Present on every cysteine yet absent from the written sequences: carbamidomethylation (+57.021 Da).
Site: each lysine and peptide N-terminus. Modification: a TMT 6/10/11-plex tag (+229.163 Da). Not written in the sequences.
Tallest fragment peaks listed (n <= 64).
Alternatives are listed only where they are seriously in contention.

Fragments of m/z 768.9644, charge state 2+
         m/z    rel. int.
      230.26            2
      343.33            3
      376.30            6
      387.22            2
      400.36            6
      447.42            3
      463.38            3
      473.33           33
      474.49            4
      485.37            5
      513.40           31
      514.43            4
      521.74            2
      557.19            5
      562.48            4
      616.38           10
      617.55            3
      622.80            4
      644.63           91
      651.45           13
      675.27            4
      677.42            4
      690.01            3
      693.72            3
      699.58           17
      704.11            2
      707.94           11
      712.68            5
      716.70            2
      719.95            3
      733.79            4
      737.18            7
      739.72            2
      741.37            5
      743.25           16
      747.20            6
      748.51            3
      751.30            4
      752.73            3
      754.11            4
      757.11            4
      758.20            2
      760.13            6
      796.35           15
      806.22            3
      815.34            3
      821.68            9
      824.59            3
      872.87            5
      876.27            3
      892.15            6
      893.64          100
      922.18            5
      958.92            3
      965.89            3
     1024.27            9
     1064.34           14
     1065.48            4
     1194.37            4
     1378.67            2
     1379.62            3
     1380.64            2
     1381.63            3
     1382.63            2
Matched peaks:
376.30  y1 +K
473.33  y2 +P
699.58  y4 +PE
796.35  y5 +P
893.64  y6 +P
447.42  y6^2
1024.27  y7 +M
343.33  b1 +L
400.36  b2 +G
513.40  b3 +L
644.63  b4 +M
741.37  b5 +P
1064.34  b8 +PPE
485.37  a3
616.38  a4
760.13  prec-18^2
474.49  y2 13C
514.43  b3 13C
1065.48  b8 13C
Possible peptides:
  LGLMPPPEPK - 99%
Chemical formula: C66[13C]8H123N13[15N]2O17S; Error: -0.6 ppm; Intensity explained: 66%; Bonds covered: 8 of 9; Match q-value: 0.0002; Protein match: U4/U6 small nuclear ribonucleoprotein Prp3 (PRPF3, O43395); Species: Homo sapiens; Observed mass: 1535.914 Da; Order taken from the database: P7-E8

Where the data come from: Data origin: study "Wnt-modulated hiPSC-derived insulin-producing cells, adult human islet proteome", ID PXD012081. This sample is of Homo sapiens origin. Protein cleavage by trypsin. Fragmentation was carried out by CID, with Orbitrap Fusion as the instrument. Fragment masses are of low resolution, good to about 0.5 m/z.